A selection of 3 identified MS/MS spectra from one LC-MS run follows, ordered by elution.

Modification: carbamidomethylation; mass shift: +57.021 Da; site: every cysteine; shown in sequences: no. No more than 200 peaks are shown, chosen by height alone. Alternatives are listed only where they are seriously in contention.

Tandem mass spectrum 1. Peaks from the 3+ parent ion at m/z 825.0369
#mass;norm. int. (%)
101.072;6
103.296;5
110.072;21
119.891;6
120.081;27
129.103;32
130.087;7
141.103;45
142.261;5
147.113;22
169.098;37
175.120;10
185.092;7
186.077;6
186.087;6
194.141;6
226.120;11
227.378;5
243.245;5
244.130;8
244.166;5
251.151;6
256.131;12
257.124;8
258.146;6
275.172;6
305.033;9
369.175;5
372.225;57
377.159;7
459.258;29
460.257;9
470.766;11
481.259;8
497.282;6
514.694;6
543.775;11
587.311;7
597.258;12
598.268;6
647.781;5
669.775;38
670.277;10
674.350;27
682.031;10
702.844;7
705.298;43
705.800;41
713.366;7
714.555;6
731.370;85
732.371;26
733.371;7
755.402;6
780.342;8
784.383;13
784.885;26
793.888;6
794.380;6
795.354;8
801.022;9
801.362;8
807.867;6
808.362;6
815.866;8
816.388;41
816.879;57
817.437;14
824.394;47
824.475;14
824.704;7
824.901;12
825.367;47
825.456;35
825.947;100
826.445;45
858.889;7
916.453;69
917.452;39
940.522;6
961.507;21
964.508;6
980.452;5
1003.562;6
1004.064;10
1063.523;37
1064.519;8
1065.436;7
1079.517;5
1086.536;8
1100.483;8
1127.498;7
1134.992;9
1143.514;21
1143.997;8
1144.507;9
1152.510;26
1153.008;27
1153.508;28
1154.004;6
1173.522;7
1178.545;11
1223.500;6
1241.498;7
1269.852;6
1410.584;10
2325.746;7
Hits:
1) APSEEELHGDQTDFGQGSQSPQK picked at isotope +1 90%
Modifications: none
Share of listed intensity explained: 52%
Cleavages seen: 15 of 22
Interpreted peaks: 101.072 -> imm Q, 110.072 -> imm H, 120.081 -> imm F, 129.103 -> y1-H2O, 130.087 -> y1-NH3, 141.103 -> a2, 147.113 -> y1, 169.098 -> b2, 185.092 -> internal PS, 186.087 -> internal GQ, 226.120 -> internal PQ, 251.151 -> internal LH, 256.131 -> b3, 258.146 -> y2-NH3, 275.172 -> y2, 372.225 -> y3, 459.258 -> y4, 460.257 -> y4 13C, 587.311 -> y5, 597.258 -> b11^2+, 647.781 -> b12^2+, 674.350 -> y6, 705.298 -> b13^2+, 705.800 -> b13^2+ 13C, 713.366 -> y7-H2O, 731.370 -> y7, 732.371 -> y7 13C, 733.371 -> y7 13C2, 801.022 -> y22^3+, 801.362 -> y22^3+ 13C, 824.704 -> prec^3+, 858.889 -> y16^2+, 916.453 -> y9, 917.452 -> y9 13C, 1063.523 -> y10, 1064.519 -> y10 13C, 1100.483 -> y20-NH3^2+, 1143.514 -> y21-H2O^2+, 1143.997 -> y21-NH3^2+, 1144.507 -> y21-NH3^2+ 13C, 1152.510 -> y21^2+, 1153.008 -> y21^2+ 13C, 1153.508 -> y21^2+ 13C2, 1154.004 -> y21^2+ 13C3, 1178.545 -> y11

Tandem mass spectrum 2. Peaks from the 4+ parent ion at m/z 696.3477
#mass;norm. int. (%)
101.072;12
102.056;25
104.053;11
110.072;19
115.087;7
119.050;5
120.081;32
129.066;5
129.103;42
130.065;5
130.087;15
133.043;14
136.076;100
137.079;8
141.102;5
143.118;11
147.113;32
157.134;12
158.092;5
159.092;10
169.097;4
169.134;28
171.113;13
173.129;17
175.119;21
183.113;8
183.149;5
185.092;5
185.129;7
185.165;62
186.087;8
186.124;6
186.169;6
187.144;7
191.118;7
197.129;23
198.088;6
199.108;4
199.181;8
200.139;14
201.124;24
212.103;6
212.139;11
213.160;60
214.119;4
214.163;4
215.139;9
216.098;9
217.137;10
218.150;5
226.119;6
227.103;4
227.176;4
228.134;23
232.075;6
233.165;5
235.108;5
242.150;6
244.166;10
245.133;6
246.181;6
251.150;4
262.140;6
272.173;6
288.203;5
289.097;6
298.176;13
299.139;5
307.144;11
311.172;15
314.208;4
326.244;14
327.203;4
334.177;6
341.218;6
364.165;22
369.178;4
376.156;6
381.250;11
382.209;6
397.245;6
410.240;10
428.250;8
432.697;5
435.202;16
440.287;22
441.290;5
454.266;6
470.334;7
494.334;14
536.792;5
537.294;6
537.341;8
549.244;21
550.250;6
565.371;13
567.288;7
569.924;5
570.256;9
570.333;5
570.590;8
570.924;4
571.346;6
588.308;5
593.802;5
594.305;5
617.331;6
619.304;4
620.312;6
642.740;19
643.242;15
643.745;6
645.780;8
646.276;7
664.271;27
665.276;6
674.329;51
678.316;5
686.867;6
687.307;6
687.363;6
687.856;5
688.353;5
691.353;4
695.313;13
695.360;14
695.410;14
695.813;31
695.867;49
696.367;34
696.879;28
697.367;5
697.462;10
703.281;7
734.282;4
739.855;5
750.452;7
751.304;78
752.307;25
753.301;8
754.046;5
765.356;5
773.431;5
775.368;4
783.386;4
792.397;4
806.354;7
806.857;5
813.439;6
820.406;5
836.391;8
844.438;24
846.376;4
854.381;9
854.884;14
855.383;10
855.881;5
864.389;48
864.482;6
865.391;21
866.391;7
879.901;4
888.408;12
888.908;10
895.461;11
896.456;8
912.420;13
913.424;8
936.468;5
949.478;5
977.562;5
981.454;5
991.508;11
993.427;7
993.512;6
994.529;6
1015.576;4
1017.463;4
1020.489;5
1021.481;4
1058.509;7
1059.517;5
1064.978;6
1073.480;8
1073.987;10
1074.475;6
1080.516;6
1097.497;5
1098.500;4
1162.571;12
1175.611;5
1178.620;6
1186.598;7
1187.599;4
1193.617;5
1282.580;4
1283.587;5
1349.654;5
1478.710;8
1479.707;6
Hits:
1) VILNPVNAGQPLHASNYELSDNAGCK picked at isotope +1 90%
Modifications: only the fixed ones
Share of listed intensity explained: 48%
Cleavages seen: 17 of 25
Interpreted peaks: 101.072 -> imm Q, 102.056 -> imm E, 110.072 -> imm H, 129.066 -> internal AG, 129.103 -> y1-H2O, 130.087 -> y1-NH3, 133.043 -> imm C(cam), 136.076 -> imm Y, 137.079 -> imm Y 13C, 147.113 -> y1, 158.092 -> internal NA-CO, 169.134 -> internal PV-CO, 173.129 -> internal LS-CO, 183.113 -> internal LS-H2O, 185.165 -> a2, 186.087 -> internal NA, 186.124 -> internal VN-CO, 186.169 -> a2 13C, 197.129 -> internal PV, 199.181 -> internal IL-CO, 200.139 -> internal LN-CO, 201.124 -> internal LS, 212.103 -> internal NP, 213.160 -> b2, 214.119 -> internal VN, 214.163 -> b2 13C, 226.119 -> internal QP, 227.176 -> internal IL, 228.134 -> internal LN, 251.150 -> internal LH, 289.097 -> internal AGC, 307.144 -> y2, 311.172 -> internal NPV, 326.244 -> b3, 341.218 -> internal ILN, 364.165 -> y3, 376.156 -> y7^2+, 382.209 -> internal PVNA, 432.697 -> y8^2+, 435.202 -> y4, 440.287 -> b4, 441.290 -> b4 13C, 537.341 -> b5, 549.244 -> y5, 550.250 -> y5 13C, 567.288 -> internal PVNAGQ, 620.312 -> internal PLHASN, 664.271 -> y6, 665.276 -> y6 13C, 734.282 -> y7-NH3, 750.452 -> b7, 751.304 -> y7, 752.307 -> y7 13C, 813.439 -> b16^2+, 846.376 -> y8-H2O, 864.389 -> y8, 865.391 -> y8 13C, 866.391 -> y8 13C2, 888.408 -> y16^2+, 888.908 -> y16^2+ 13C, 993.427 -> y9, 1064.978 -> y20-NH3^2+, 1073.480 -> y20^2+, 1073.987 -> y20^2+ 13C

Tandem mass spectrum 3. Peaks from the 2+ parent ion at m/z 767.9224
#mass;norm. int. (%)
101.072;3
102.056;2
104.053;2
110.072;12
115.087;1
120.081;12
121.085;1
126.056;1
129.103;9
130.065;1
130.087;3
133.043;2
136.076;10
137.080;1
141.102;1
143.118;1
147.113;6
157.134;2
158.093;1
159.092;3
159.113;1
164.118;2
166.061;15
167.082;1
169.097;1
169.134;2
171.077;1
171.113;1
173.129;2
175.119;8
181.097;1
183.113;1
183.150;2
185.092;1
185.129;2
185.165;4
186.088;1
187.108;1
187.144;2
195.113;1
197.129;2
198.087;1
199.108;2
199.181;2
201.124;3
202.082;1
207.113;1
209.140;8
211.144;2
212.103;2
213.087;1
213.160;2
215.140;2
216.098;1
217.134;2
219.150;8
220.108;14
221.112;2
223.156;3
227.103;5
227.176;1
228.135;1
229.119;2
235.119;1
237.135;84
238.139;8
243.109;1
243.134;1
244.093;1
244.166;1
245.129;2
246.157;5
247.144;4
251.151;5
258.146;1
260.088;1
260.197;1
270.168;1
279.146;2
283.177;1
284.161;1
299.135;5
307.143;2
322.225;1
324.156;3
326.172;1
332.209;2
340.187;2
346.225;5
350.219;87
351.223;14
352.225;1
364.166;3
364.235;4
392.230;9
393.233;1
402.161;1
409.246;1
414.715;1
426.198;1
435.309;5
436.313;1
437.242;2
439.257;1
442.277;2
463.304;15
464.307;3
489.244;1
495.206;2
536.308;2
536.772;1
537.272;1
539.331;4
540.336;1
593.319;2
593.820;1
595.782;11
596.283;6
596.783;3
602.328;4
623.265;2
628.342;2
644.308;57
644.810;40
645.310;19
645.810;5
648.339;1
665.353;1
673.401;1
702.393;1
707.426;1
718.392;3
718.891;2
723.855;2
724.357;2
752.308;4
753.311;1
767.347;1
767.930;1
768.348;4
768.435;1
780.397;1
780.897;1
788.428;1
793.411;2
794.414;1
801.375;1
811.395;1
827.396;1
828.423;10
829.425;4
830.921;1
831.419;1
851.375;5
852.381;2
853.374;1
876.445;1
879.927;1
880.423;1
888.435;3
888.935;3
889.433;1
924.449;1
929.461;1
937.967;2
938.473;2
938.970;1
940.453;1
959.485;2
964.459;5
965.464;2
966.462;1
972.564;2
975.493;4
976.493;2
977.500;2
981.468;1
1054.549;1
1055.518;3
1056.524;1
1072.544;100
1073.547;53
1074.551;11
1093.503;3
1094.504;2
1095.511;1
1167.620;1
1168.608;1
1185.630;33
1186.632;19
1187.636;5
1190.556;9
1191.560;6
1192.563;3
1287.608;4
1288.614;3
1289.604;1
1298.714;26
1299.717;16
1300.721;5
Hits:
1) VHILPFPEINEAR 99%
Modifications: none
Share of listed intensity explained: 59%
Cleavages seen: 10 of 12
Interpreted peaks: 102.056 -> imm E, 110.072 -> imm H, 120.081 -> imm F, 121.085 -> imm F 13C, 158.093 -> y1-NH3, 175.119 -> y1, 183.150 -> internal LP-CO, 199.108 -> internal PE-CO, 199.181 -> internal IL-CO, 209.140 -> a2, 211.144 -> internal LP, 215.140 -> internal EI-CO, 216.098 -> internal NE-CO, 217.134 -> internal PF-CO, 223.156 -> internal HI-CO, 227.103 -> internal PE, 227.176 -> internal IL, 228.135 -> internal IN, 237.135 -> b2, 238.139 -> b2 13C, 243.134 -> internal EI, 244.093 -> internal NE, 245.129 -> internal PF, 246.157 -> y2, 251.151 -> internal HI, 322.225 -> a3, 332.209 -> b3-H2O, 340.187 -> internal PEI, 350.219 -> b3, 351.223 -> b3 13C, 352.225 -> b3 13C2, 364.235 -> internal HIL, 414.715 -> y7^2+, 435.309 -> a4, 436.313 -> a4 13C, 463.304 -> b4, 464.307 -> b4 13C, 489.244 -> y4, 536.772 -> y9^2+, 537.272 -> y9^2+ 13C, 593.319 -> y10^2+, 593.820 -> y10^2+ 13C, 602.328 -> y5, 707.426 -> b6, 718.392 -> y12^2+, 718.891 -> y12^2+ 13C, 811.395 -> y7-NH3, 828.423 -> y7, 829.425 -> y7 13C, 975.493 -> y8, 976.493 -> y8 13C, 977.500 -> y8 13C2, 1055.518 -> y9-NH3, 1056.524 -> y9-NH3 13C, 1072.544 -> y9, 1073.547 -> y9 13C, 1074.551 -> y9 13C2, 1167.620 -> y10-H2O, 1168.608 -> y10-NH3, 1185.630 -> y10, 1186.632 -> y10 13C, 1187.636 -> y10 13C2, 1298.714 -> y11, 1299.717 -> y11 13C, 1300.721 -> y11 13C2

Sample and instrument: This one is from Homo sapiens. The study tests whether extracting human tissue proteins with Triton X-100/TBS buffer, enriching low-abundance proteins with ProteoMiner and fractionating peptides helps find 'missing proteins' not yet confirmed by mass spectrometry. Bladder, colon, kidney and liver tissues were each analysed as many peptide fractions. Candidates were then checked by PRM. Sample details: material: bladder tissue; method: LC-MS/MS, Q Exactive HF. enzyme=trypsin. Method used for fragmentation: HCD.